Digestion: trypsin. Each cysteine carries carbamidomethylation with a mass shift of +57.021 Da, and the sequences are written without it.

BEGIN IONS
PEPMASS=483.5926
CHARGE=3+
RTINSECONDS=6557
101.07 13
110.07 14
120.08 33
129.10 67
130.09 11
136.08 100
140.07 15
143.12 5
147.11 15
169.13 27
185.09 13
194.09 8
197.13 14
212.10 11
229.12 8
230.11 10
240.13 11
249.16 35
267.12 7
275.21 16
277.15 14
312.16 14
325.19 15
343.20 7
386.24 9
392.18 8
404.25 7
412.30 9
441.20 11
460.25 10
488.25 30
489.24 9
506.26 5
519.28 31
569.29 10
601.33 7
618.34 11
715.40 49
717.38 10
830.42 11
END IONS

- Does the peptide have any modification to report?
  No, none to report.

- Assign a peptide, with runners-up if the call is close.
  1) QTLYIDPVDEKK (0.99)

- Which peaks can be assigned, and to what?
  a1 at 101.07, y1-H2O at 129.10, y1-NH3 at 130.09, Imm-Y at 136.08, y1 at 147.11, int(PV-CO) at 169.13, int(PV) at 197.13, b2-H2O at 212.10, int(ID) at 229.12, b2 at 230.11, int(LY-CO) at 249.16, y2 at 275.21, int(LY) at 277.15, int(DPV) at 312.16, b3-H2O at 325.19, b3 at 343.20, y3-H2O at 386.24, int(YID) at 392.18, y3 at 404.25, int(PVDE) at 441.20, b4-H2O at 488.25, b4 at 506.26, y4 at 519.28, int(PVDEK) at 569.29, b5-H2O at 601.33, y5 at 618.34, y6 at 715.40, y7 at 830.42

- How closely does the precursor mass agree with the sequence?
  From the calculated m/z, 483.5926, an error of +0.1 ppm follows.

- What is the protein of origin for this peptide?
  Phosphoribosylamine--glycine ligase (purD, O25817, Helicobacter pylori), residues 345 to 356.